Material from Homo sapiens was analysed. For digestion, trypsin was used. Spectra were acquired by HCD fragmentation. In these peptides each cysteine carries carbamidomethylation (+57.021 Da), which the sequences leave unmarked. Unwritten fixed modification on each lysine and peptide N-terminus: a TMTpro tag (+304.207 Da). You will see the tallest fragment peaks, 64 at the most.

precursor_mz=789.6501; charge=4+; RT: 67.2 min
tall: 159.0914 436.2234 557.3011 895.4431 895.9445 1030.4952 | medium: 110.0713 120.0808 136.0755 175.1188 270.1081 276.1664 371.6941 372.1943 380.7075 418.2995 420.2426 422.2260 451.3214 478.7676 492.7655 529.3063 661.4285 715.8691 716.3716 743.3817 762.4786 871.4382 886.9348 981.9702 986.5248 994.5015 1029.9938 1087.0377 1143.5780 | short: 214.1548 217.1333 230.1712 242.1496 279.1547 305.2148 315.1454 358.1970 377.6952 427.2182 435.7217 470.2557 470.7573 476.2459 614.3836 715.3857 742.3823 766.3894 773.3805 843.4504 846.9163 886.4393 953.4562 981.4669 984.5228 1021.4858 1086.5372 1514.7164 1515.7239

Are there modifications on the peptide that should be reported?
No modifications to list.

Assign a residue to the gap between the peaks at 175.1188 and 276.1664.
The match is threonine (T): gap 101.0476, residue mass 101.0477.

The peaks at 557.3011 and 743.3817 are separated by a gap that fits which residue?
The interval measures 186.0806 and matches tryptophan (W), residue mass 186.0793.

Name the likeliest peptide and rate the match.
- DHWQILPGDPFDNSSRPSQVVAETR: 99%

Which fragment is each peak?
110.0713 = imm. H, 120.0808 = imm. F, 159.0914 = imm. W, 175.1188 = y1, 214.1548 = internal QI-28, 242.1496 = internal QI, 270.1081 = internal PGD, 276.1664 = y2, 279.1547 = b2^2, 305.2148 = whole tag, 315.1454 = internal WQ, 372.1943 = b3^2, 420.2426 = b1, 427.2182 = b4-18^2, 436.2234 = b4^2, 476.2459 = y4, 492.7655 = b5^2, 529.3063 = a2, 557.3011 = b2, 715.3857 = a3, 715.8691 = y13^2, 716.3716 = y13^2+i, 743.3817 = b3, 773.3805 = y14^2, 846.9163 = y15^2, 871.4382 = b4, 886.4393 = y16-18^2, 886.9348 = y16-17^2, 895.4431 = y16^2, 895.9445 = y16^2+i, 981.4669 = y18^2, 981.9702 = y18^2+i, 984.5228 = b5, 986.5248 = y9, 994.5015 = b24^3, 1021.4858 = y19-17^2, 1029.9938 = y19^2, 1030.4952 = y19^2+i, 1086.5372 = y20^2, 1087.0377 = y20^2+i

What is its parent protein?
Elongation factor 2 (EEF2, P13639), residues 815 to 839.

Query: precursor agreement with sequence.
The calculated m/z equals 789.6512; accordingly, the error equals -1.4 ppm.

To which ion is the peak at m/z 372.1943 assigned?
For m/z 372.1943, the assignment is b3^2: the first 3 residues (DHW), charge 2+.